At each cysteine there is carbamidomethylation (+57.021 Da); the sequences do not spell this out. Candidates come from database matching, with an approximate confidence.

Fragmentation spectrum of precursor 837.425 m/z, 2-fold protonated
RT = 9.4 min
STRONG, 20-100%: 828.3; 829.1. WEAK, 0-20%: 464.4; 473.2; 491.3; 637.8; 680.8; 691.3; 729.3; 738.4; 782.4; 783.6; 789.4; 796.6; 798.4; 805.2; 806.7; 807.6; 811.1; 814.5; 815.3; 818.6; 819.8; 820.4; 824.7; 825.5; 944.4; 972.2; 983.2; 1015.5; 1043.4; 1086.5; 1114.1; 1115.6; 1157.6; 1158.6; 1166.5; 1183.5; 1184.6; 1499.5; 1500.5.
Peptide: QANSVAAANRAEQTSR (90%)
PTMs: none; Formula: C65H112N26O26; Monoisotopic mass: 1672.8241 Da; Explained intensity: 25%; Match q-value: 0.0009; Protein match: Lipoprotein (lp_1369, F9UNC9); Protein positions: 30-45; Protein's organism: Lactiplantibacillus plantarum; Measured neutral mass: 1672.835 Da; Stretches of unproven order: Q1-R10, A11-E12, Q13-R16
Peak labels: y4 491.3; y6 691.3; b12 1183.5; y8-NH3 944.4; y9-NH3 1015.5; y10-NH3 1086.5; y11-NH3 1157.6; parent-H2O(2+) 828.3; y11-NH3 iso1 1158.6; b12 iso1 1184.6

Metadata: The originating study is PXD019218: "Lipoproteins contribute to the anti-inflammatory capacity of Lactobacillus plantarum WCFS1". Species of origin: Lactiplantibacillus plantarum WCFS1. Sample details: strain: WCFS1; material: culture supernatant proteins; medium: chemically defined medium; extract: TCA precipitation, SDS-PAGE gel slices; genotype: lgt deletion mutant; fraction: gel slice 5. Enzymatic digestion was performed using trypsin. MS instrument: LTQ Orbitrap | fragmentation: CID. Low-resolution MS/MS; allow 0.5 m/z on fragment masses.